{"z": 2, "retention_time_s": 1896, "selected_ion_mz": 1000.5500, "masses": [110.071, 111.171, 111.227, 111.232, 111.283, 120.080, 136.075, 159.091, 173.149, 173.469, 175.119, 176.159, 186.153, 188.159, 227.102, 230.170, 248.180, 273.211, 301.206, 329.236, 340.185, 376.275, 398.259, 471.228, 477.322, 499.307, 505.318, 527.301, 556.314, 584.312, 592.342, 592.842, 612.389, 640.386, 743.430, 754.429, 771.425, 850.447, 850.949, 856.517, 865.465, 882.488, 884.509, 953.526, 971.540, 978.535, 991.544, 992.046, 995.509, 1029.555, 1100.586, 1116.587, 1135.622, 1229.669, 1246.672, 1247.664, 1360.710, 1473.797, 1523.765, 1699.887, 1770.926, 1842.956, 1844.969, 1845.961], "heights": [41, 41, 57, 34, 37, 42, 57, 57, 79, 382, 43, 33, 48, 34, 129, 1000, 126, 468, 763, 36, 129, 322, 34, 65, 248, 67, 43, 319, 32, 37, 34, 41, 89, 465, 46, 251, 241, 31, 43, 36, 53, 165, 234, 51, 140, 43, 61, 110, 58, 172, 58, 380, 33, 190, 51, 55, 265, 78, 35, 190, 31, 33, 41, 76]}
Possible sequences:
#1 (tmt)-APEIMLSFQNYTK(tmt) (prob. 0.99)
Mods: a TMT 6/10/11-plex tag on the N-terminus and a TMT 6/10/11-plex tag on K13; Formula: C86[13C]8H148N18[15N]2O25S; Error: +0.0 ppm; Bond coverage: 12 of 12; From protein: Mitogen-activated protein kinase (CTHT_0063880, G0SEI6); Taxon: Chaetomium thermophilum
Fragment assignments:
120.080: imm. F
136.075: imm. Y
227.102: int PE
230.170: cleaved tag
273.211: a1
301.206: b1
340.185: int PEI
376.275: y1
398.259: b2
471.228: int PEIM
477.322: y2
499.307: a3
527.301: b3
584.312: int PEIML
612.389: a4
640.386: b4
743.430: a5
754.429: y4
771.425: b5
850.447: y12(2+)
850.949: y12(2+) 13C
856.517: a6
865.465: y5-NH3
882.488: y5
884.509: b6
953.526: b7-H2O
971.540: b7
991.544: precursor-H2O(2+)
992.046: precursor-H2O(2+) 13C
1029.555: y6
1116.587: y7
1229.669: y8
1246.672: b9
1360.710: b10
1473.797: y10
1523.765: b11
1699.887: y12

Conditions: The specimen is from Thermochaetoides thermophila. Sample details: strain: CGMCC 3.17990; material: mycelium; medium: CCM medium; time: 3 days growth; temperature: 30, 50 and 55 °C mixed in one TMT set; fraction: 1. Protease for the digest: trypsin. Fragmentation: HCD; instrument: Q Exactive Plus.